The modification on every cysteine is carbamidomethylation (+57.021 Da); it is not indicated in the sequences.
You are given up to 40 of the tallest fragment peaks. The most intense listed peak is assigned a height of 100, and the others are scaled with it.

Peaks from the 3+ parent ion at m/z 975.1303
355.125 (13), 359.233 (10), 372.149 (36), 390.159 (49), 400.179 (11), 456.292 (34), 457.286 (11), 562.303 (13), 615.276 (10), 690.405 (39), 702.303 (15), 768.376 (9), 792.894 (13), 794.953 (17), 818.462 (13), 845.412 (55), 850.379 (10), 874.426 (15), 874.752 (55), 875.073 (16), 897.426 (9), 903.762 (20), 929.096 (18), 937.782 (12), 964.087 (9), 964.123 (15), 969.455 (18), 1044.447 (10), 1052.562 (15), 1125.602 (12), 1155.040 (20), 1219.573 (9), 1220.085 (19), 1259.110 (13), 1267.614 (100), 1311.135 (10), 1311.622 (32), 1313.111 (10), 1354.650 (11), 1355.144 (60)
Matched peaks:
m/z 456.292: y4
m/z 690.405: y6
m/z 818.462: y7
m/z 1052.562: y9
m/z 562.303: y10 2+
m/z 792.894: y14 2+
m/z 1155.040: y22 2+
m/z 1267.614: y25 2+
m/z 1311.135: y26 2+
m/z 874.426: y26 3+
m/z 1354.650: y27 2+
m/z 390.159: b4
m/z 615.276: b7
m/z 702.303: b8
m/z 1259.110: y25-NH3 2+
m/z 372.149: b4-H2O
m/z 1044.447: b22-H2O 2+
m/z 969.455: parent-NH3 3+
Suggested sequence: NTSSPGASAEASHAAEGFQASFQPHPALR
ID confidence: fairly confident
Modifications: none
Elemental formula: C125H187N39O43
Error: +1.6 ppm
Bond coverage: 11 of 28
Protein match: WD repeat- and FYVE domain-containing protein 4 (Wdfy4, E9Q2M9)
Location: 1837-1865
Taxon: Mus musculus
Observed mass: 2922.369 Da
Order not fixed by the main ion series: N1-T2, P5-A7, A9-A15, E16-Q19, S21-F22, P24-H25, P26-R29

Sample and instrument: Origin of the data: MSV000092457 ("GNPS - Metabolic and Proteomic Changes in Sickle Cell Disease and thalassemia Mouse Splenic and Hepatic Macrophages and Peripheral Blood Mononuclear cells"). Biological source: Mus musculus. Conditions of this sample: material: spleen macrophages; health: beta-thalassemia; genotype: Hbbth3/+ (heterozygous beta1/beta2 globin deletion). Proteins were proteolysed with trypsin. Run on timsTOF Pro 2.